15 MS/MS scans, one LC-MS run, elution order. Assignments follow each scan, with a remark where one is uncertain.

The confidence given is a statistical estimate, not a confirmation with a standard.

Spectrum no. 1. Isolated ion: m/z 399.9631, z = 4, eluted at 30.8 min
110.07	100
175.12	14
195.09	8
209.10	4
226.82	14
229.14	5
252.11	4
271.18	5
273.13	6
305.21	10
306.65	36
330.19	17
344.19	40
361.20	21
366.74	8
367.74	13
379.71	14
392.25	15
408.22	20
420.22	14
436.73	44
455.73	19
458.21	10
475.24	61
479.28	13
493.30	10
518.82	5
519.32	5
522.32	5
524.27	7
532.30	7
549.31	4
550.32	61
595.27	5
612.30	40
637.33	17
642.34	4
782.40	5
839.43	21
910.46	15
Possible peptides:
#1 [+304.2071]-STGHAGGIHNWR, 0.99
Identified fragments: 175.12 [y1] | 361.20 [y2] | 475.24 [y3] | 612.30 [y4] | 306.65 [y4(2+)] | 782.40 [y6] | 839.43 [y7] | 420.22 [y7(2+)] | 910.46 [y8] | 455.73 [y8(2+)] | 524.27 [y9(2+)] | 392.25 [b1] | 493.30 [b2] | 550.32 [b3] | 344.19 [b4(2+)] | 379.71 [b5(2+)] | 408.22 [b6(2+)] | 436.73 [b7(2+)] | 458.21 [y3-NH3] | 595.27 [y4-NH3] | 532.30 [b3-H2O] | 522.32 [a3] | 195.09 [int(GH)] | 209.10 [int(HA)] | 252.11 [int(HN)] | 110.07 [imm H] | 305.21 [tag ion]

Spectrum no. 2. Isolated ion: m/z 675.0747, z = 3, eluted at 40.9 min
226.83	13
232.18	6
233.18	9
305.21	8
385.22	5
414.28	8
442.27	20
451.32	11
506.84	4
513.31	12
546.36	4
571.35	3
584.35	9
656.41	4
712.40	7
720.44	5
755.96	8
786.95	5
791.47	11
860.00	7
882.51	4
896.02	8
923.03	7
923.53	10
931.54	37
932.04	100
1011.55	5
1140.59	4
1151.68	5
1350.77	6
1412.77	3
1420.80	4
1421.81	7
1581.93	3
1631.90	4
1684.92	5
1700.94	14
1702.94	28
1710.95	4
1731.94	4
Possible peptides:
#1 [+304.2071]-HAAQGLEEK[+304.2071]K[+304.2071], 0.99
Identified fragments: 451.32 [y1] | 506.84 [y3(2+)] | 571.35 [y4(2+)] | 656.41 [y6(2+)] | 720.44 [y7(2+)] | 755.96 [y8(2+)] | 1581.93 [y9] | 791.47 [y9(2+)] | 442.27 [b1] | 513.31 [b2] | 584.35 [b3] | 712.40 [b4] | 385.22 [b5(2+)] | 882.51 [b6] | 1011.55 [b7] | 1140.59 [b8] | 786.95 [b9(2+)] | 414.28 [a1] | 305.21 [tag ion]

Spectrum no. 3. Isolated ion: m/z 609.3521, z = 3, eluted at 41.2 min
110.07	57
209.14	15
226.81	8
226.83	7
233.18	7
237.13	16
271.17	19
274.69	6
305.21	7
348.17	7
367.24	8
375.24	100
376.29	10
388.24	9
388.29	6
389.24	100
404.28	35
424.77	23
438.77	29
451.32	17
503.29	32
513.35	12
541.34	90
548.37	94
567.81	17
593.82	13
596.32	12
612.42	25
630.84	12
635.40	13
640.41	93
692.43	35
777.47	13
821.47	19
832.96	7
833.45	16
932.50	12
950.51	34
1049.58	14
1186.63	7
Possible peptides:
#1 [+304.2071]-VHVHVEEGSPK[+304.2071], 0.99
Identified fragments: 451.32 [y1] | 548.37 [y2] | 274.69 [y2(2+)] | 635.40 [y3] | 692.43 [y4] | 821.47 [y5] | 950.51 [y6] | 1049.58 [y7] | 1186.63 [y8] | 593.82 [y8(2+)] | 404.28 [b1] | 541.34 [b2] | 271.17 [b2(2+)] | 640.41 [b3] | 777.47 [b4] | 389.24 [b4(2+)] | 438.77 [b5(2+)] | 503.29 [b6(2+)] | 567.81 [b7(2+)] | 596.32 [b8(2+)] | 932.50 [y6-H2O] | 630.84 [b9-H2O(2+)] | 376.29 [a1] | 513.35 [a2] | 612.42 [a3] | 209.14 [int(HV-CO)] | 237.13 [int(HV)] | 110.07 [imm H] | 305.21 [tag ion]

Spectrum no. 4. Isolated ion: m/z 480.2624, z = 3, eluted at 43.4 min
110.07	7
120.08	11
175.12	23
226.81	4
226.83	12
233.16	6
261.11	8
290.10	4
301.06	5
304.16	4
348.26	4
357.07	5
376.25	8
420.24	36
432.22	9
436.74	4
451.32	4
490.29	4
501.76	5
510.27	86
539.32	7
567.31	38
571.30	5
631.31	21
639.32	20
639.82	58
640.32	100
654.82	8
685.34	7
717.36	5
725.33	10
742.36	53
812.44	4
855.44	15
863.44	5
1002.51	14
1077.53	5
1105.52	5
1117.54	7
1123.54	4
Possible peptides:
#1 [+304.2071]-DFLGNRQER, 0.99
Identified fragments: 175.12 [y1] | 304.16 [y2] | 432.22 [y3] | 436.74 [y7(2+)] | 510.27 [y8(2+)] | 420.24 [b1] | 567.31 [b2] | 571.30 [y4-NH3] | 685.34 [y5-NH3] | 742.36 [y6-NH3] | 855.44 [y7-NH3] | 1002.51 [y8-NH3] | 501.76 [y8-NH3(2+)] | 539.32 [a2] | 120.08 [imm F]

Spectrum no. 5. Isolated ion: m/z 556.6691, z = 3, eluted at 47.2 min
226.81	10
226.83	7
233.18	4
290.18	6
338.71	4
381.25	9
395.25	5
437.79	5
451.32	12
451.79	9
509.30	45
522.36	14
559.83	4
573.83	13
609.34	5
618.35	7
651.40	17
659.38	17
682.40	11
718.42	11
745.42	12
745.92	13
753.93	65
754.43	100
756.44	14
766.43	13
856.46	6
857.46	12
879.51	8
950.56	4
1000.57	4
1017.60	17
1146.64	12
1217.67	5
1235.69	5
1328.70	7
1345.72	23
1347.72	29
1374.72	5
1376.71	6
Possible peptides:
#1 [+304.2071]-RSQILDEAK[+304.2071], 0.99
Identified fragments: 451.32 [y1] | 522.36 [y2] | 651.40 [y3] | 766.43 [y4] | 879.51 [y5] | 338.71 [b3(2+)] | 395.25 [b4(2+)] | 451.79 [b5(2+)] | 1017.60 [b6] | 509.30 [b6(2+)] | 1146.64 [b7] | 573.83 [b7(2+)] | 1217.67 [b8] | 609.34 [b8(2+)] | 659.38 [b3-NH3] | 1000.57 [b6-NH3]

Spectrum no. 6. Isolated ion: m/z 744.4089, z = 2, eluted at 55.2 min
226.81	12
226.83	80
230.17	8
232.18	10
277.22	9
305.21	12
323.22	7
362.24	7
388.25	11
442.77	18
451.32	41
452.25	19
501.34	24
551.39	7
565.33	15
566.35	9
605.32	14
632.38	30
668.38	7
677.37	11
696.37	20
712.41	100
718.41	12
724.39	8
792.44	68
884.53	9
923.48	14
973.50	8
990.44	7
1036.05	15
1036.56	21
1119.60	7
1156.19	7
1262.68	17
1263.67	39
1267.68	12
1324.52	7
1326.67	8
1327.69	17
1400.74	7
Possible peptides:
#1 [+304.2071]-M[+15.9949]LMPEDK[+304.2071], 0.98
Identified fragments: 451.32 [y1] | 566.35 [y2] | 792.44 [y4] | 923.48 [y5] | 1036.56 [y6] | 452.25 [b1] | 565.33 [b2] | 696.37 [b3] | 501.34 [b2-CH4SO] | 632.38 [b3-CH4SO] | 973.50 [b6-CH4SO] | 668.38 [a3] | 712.41 [precursor-CH4SO(2+)] | 305.21 [tag ion]

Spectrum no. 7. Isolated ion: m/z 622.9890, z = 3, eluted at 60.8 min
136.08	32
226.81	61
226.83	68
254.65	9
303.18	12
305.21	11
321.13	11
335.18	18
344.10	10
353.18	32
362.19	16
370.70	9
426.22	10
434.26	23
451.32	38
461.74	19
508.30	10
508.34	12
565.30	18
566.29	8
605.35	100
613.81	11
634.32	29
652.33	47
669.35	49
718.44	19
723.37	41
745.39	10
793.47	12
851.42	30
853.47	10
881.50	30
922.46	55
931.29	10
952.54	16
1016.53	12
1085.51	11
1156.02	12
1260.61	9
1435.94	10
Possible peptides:
#1 [+304.2071]-EMSAQAYLPHM[+15.9949]LR, 0.99
Identified fragments: 669.35 [y5] | 335.18 [y5(2+)] | 1016.53 [y8] | 434.26 [b1] | 565.30 [b2] | 652.33 [b3] | 723.37 [b4] | 851.42 [b5] | 922.46 [b6] | 1085.51 [b7] | 508.30 [y4-CH4SO] | 605.35 [y5-CH4SO] | 303.18 [y5-CH4SO(2+)] | 718.44 [y6-CH4SO] | 881.50 [y7-CH4SO] | 952.54 [y8-CH4SO] | 634.32 [b3-H2O] | 136.08 [imm Y] | 305.21 [tag ion]

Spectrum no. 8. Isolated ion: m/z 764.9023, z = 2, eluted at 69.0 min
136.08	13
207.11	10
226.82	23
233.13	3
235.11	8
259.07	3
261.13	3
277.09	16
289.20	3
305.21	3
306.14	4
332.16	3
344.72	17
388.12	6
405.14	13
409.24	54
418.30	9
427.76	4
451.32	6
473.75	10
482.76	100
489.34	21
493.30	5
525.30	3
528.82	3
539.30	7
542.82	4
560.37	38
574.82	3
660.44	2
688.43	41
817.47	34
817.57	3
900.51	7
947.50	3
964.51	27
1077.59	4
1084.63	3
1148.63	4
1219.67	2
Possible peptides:
#1 [+304.2071]-LAAQEM[+15.9949]LAAYAG, 0.99
Identified fragments: 418.30 [b1] | 489.34 [b2] | 560.37 [b3] | 688.43 [b4] | 817.47 [b5] | 964.51 [b6] | 1077.59 [b7] | 1148.63 [b8] | 1219.67 [b9] | 900.51 [b6-CH4SO] | 1084.63 [b8-CH4SO] | 660.44 [a4] | 306.14 [int(AAY)] | 332.16 [int(M[+15.9949]LA)] | 405.14 [int(QEM[+15.9949])] | 136.08 [imm Y] | 305.21 [tag ion]

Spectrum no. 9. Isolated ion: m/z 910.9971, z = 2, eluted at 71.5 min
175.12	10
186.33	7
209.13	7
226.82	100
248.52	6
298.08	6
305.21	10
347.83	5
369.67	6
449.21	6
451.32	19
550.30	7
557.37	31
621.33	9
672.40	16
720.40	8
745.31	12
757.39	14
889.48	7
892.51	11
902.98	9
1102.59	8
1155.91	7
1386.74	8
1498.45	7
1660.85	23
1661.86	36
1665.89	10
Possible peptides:
#1 [+304.2071]-MNAVTVNDDGLVLR, 0.90
Identified fragments: 175.12 [y1] | 557.37 [y5] | 672.40 [y6] | 550.30 [b2] | 621.33 [b3] | 720.40 [b4] | 305.21 [tag ion]

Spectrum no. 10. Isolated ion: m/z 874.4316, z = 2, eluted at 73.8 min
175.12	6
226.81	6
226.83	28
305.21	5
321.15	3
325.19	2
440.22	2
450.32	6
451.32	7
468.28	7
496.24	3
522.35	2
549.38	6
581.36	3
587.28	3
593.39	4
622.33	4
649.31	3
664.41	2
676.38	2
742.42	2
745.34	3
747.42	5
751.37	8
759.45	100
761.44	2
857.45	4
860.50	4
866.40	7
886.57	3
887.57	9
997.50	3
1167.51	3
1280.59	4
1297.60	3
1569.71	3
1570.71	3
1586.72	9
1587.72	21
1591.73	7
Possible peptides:
#1 [+304.2071]-YLWDDENGIYR, 0.99
Identified fragments: 175.12 [y1] | 622.33 [y5] | 751.37 [y6] | 866.40 [y7] | 1167.51 [y9] | 1280.59 [y10] | 468.28 [b1] | 581.36 [b2] | 997.50 [b5] | 1297.60 [b8] | 321.15 [y2-NH3] | 305.21 [tag ion]
Likely also present: [+304.2071]-EELAIPPQIK[+304.2071], 2+, precursor 873.54. Ions: 451.32 [y1] | 676.38 [b3] | 747.42 [b4] | 860.50 [b5] | 886.57 [y5]

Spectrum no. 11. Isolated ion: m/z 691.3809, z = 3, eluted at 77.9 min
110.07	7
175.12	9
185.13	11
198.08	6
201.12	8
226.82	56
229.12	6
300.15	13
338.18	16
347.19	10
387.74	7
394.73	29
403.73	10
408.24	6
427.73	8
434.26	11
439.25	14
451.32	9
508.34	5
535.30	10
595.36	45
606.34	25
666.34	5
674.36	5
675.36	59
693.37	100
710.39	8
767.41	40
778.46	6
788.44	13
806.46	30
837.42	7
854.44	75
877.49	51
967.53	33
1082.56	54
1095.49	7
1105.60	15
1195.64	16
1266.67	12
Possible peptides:
#1 [+304.2071]-ETASIALDLSGDGLHLR, 0.99
Identified fragments: 175.12 [y1] | 595.36 [y5] | 710.39 [y6] | 767.41 [y7] | 854.44 [y8] | 427.73 [y8(2+)] | 967.53 [y9] | 1082.56 [y10] | 1195.64 [y11] | 1266.67 [y12] | 434.26 [b1] | 535.30 [b2] | 606.34 [b3] | 693.37 [b4] | 806.46 [b5] | 877.49 [b6] | 1105.60 [b8] | 408.24 [y3-NH3] | 347.19 [y6-NH3(2+)] | 837.42 [y8-NH3] | 675.36 [b4-H2O] | 788.44 [b5-H2O] | 778.46 [a5] | 185.13 [int(IA)] | 201.12 [int(SI)] | 229.12 [int(LD)] | 300.15 [int(ALD)] | 110.07 [imm H]

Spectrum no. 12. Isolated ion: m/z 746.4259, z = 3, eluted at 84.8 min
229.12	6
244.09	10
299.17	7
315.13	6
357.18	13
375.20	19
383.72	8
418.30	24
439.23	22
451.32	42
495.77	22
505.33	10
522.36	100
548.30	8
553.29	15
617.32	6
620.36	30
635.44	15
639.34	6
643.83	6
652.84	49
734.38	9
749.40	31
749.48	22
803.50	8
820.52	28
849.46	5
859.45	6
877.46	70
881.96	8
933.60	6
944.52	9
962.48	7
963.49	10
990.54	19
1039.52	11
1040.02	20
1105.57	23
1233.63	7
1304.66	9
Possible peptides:
#1 [+304.2071]-ISDEQLDQAIANIAK[+304.2071], 0.99
Identified fragments: 451.32 [y1] | 522.36 [y2] | 635.44 [y3] | 749.48 [y4] | 820.52 [y5] | 933.60 [y6] | 418.30 [b1] | 505.33 [b2] | 620.36 [b3] | 749.40 [b4] | 877.46 [b5] | 990.54 [b6] | 1105.57 [b7] | 1233.63 [b8] | 1304.66 [b9] | 803.50 [y5-NH3] | 859.45 [b5-H2O] | 849.46 [a5] | 229.12 [int(LD)] | 244.09 [int(DQ)] | 299.17 [int(IAN)] | 315.13 [int(DQA)] | 357.18 [int(QLD)]

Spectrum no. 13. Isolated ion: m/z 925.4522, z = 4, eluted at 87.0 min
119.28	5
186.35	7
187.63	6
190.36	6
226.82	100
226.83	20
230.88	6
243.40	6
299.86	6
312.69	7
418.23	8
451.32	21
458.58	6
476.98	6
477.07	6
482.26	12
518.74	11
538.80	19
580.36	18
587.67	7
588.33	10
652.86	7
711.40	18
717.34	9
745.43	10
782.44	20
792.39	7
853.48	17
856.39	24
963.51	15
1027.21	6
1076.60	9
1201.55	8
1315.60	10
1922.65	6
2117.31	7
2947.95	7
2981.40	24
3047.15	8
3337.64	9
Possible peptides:
#1 [+304.2071]-M[+15.9949]GTMDPTFNPVITDDSAAFSEQAVAAMEK[+304.2071], 0.50
#2 [+304.2071]-MGTM[+15.9949]DPTFNPVITDDSAAFSEQAVAAMEK[+304.2071], 0.40
Identified fragments under the best match: 451.32 [y1] | 580.36 [y2] | 711.40 [y3] | 782.44 [y4] | 853.48 [y5] | 856.39 [b5] | 1201.55 [b8] | 1315.60 [b9]

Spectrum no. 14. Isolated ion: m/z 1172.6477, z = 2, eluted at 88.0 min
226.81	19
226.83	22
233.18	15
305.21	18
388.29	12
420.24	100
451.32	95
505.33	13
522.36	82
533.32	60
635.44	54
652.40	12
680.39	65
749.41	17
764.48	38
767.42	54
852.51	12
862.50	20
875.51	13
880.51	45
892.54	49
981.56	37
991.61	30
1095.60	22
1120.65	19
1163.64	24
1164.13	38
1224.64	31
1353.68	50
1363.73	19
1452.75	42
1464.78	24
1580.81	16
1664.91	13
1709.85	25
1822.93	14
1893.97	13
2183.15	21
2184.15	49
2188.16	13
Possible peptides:
#1 [+304.2071]-DIFSLTNEEVQELAK[+304.2071], 0.99
Identified fragments: 451.32 [y1] | 522.36 [y2] | 635.44 [y3] | 764.48 [y4] | 892.54 [y5] | 991.61 [y6] | 1120.65 [y7] | 1363.73 [y9] | 1464.78 [y10] | 1664.91 [y12] | 420.24 [b1] | 533.32 [b2] | 680.39 [b3] | 767.42 [b4] | 880.51 [b5] | 981.56 [b6] | 1095.60 [b7] | 1224.64 [b8] | 1353.68 [b9] | 1452.75 [b10] | 1580.81 [b11] | 1709.85 [b12] | 1822.93 [b13] | 1893.97 [b14] | 875.51 [y5-NH3] | 749.41 [b4-H2O] | 862.50 [b5-H2O] | 505.33 [a2] | 652.40 [a3] | 852.51 [a5] | 1163.64 [precursor-H2O(2+)] | 1164.13 [precursor-NH3(2+)] | 305.21 [tag ion]

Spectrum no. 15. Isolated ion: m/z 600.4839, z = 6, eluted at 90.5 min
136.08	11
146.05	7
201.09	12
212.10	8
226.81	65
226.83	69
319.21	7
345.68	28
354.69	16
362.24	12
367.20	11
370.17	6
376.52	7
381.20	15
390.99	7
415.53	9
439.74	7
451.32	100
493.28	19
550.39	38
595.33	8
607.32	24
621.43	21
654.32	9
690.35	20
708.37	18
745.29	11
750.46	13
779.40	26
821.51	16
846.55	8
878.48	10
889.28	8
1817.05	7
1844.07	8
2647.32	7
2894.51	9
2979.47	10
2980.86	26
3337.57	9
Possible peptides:
#1 [+304.2071]-GMNTAVGDEGGYAPNLGSNAEALAVIAEAVK[+304.2071], 0.90
Identified fragments: 451.32 [y1] | 550.39 [y2] | 621.43 [y3] | 750.46 [y4] | 821.51 [y5] | 362.24 [b1] | 493.28 [b2] | 607.32 [b3] | 708.37 [b4] | 779.40 [b5] | 878.48 [b6] | 690.35 [b4-H2O] | 201.09 [int(AE)] | 212.10 [int(PN)] | 136.08 [imm Y]

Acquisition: Cleaved with trypsin. Measurements were performed with Orbitrap Fusion Lumos as the instrument.